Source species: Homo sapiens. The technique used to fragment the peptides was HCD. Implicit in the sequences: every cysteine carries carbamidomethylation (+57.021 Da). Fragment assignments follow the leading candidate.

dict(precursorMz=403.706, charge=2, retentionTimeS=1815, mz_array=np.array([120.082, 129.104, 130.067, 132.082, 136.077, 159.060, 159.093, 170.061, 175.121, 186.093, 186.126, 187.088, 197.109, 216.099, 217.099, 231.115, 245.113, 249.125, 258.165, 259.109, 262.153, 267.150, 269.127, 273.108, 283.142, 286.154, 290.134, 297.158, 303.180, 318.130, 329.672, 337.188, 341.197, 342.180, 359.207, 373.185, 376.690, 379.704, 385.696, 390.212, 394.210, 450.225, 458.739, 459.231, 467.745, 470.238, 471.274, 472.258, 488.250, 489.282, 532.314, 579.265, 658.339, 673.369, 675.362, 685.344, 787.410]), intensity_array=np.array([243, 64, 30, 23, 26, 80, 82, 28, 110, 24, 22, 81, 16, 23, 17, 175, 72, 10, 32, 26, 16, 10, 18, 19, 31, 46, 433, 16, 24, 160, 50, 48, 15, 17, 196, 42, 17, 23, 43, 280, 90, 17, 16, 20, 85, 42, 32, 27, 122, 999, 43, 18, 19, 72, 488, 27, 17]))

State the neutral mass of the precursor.
Neutral mass: 805.397 Da; formula: (m/z − 1.00728) × 2.

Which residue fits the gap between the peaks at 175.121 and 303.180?
Between the peaks lies a gap of 128.059, matching glutamine (Q), for which the residue mass is 128.059.

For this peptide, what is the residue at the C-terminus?
Arginine (R).

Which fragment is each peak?
175.121 = y1 +R; 303.180 = y2 +Q; 390.212 = y3 +S; 489.282 = y4 +V; 675.362 = y5 +W; 318.130 = b2 +MW; 286.154 = y2-NH3; 373.185 = y3-NH3; 471.274 = y4-H2O; 472.258 = y4-NH3; 658.339 = y5-NH3; 329.672 = y5-NH3++; 290.134 = a2; 216.099 = int(SQ); 159.093 = imm(W)

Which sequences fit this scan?
MWVSQR
Reliability: very strong, 99%

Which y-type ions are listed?
y1, y2, y3, y4 and y5.